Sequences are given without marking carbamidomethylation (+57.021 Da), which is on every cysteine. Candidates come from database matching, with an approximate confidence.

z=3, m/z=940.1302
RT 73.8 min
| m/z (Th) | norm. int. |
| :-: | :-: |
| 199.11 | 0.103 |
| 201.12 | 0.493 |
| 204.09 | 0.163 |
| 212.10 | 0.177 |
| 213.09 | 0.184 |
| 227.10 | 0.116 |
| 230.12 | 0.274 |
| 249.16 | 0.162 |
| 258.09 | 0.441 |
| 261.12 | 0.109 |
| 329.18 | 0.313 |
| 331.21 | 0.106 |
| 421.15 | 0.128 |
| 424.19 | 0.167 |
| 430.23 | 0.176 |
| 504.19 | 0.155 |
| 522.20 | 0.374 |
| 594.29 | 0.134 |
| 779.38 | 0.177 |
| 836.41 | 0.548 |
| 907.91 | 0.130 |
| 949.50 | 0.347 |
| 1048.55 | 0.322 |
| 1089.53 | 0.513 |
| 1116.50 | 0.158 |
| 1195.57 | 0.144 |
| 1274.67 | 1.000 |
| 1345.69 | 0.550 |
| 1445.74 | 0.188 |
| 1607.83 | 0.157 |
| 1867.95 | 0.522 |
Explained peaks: 199.11 internal-TP, 201.12 b2, 212.10 internal-QT-18, 227.10 internal-PE, 230.12 internal-QT, 258.09 internal-PC, 261.12 internal-PY, 329.18 b3, 421.15 internal-PCY, 424.19 internal-PYY, 430.23 b4, 522.20 internal-TPCY, 779.38 y6, 836.41 y7, 949.50 y8, 1274.67 y11, 1345.69 y12, 1607.83 y14, 1867.95 y16
Plausible peptides:
  SLQTPCYTPYYVAPEVLGPEKYDK (confidence 0.90)
Modified residues: only the fixed ones
Monoisotopic mass: 2817.3571 Da
Mass error: +4.1 ppm
Precursor neutral mass: 2817.369 Da

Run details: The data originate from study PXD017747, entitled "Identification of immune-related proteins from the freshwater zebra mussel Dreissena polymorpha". The analysed material came from Dreissena polymorpha. For digestion, trypsin was used. Acquisition instrument: Q Exactive HF.